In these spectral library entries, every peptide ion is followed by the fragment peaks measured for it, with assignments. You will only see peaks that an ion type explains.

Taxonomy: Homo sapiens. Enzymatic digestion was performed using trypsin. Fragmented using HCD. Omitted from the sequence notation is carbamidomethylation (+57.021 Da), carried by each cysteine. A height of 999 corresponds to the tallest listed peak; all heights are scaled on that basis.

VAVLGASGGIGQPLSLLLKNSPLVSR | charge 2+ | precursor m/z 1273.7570
171.112 251 b2
175.119 146 y1
262.150 248 y2
270.180 418 b3
299.172 87 IGQ internal
341.219 128 AVLG internal
361.219 80 y3
440.287 44 b5
511.327 88 b6
571.355 296 y5
655.382 85 b8
658.387 258 y6
694.391 72 b9-H2O
712.398 321 b9
768.981 162 y14^2
772.428 440 y7
797.484 82 a10
825.482 196 b10
861.519 105 y16^2
882.502 73 b11
900.522 449 y8
975.081 107 y19^2
1010.560 190 b12
1013.605 262 y9
1018.595 137 y20^2
1054.114 80 y21^2
1082.621 123 y22^2
1083.120 209 y22^2 iso1
1126.693 215 y10
1139.167 273 y23^2
1188.701 99 y24^2
1239.775 105 y11
1264.748 213 precursor-H2O^2
1536.942 999 y14
1665.001 80 y15
1722.023 527 y16
1892.125 46 y18
1893.114 80 y18 iso1
1949.134 109 y19
2036.180 140 y20
Confidence: confident

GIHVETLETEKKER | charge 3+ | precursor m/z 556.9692
143.118 644 a2
175.119 574 y1
187.144 775 TL-CO internal
201.123 301 VE-CO internal
209.140 358 HV-CO internal
215.138 191 TL internal
223.155 976 IH-CO internal
229.118 308 VE internal
237.135 467 HV internal
251.150 999 IH internal
272.166 166 y4-NH3^2
290.161 505 b3-H2O
304.161 253 y2
308.172 655 b3
330.166 193 VET internal
395.723 301 y6^2
407.239 205 b4
432.256 750 y3
467.226 171 HVET internal
500.267 728 y12^3
500.601 882 y12^3 iso1
516.789 178 y8^2
560.352 687 y4
567.312 299 y9^2
619.323 196 b11^2
622.829 485 y10-H2O^2
631.833 398 y10^2
637.328 418 b6
672.363 226 y5-NH3
681.366 283 y11^2
681.869 288 y11^2 iso1
689.388 483 y5
749.896 231 y12^2
750.401 241 y12^2 iso1
790.441 809 y6
919.484 552 y7
1133.617 194 y9
1262.658 334 y10
Confidence: confident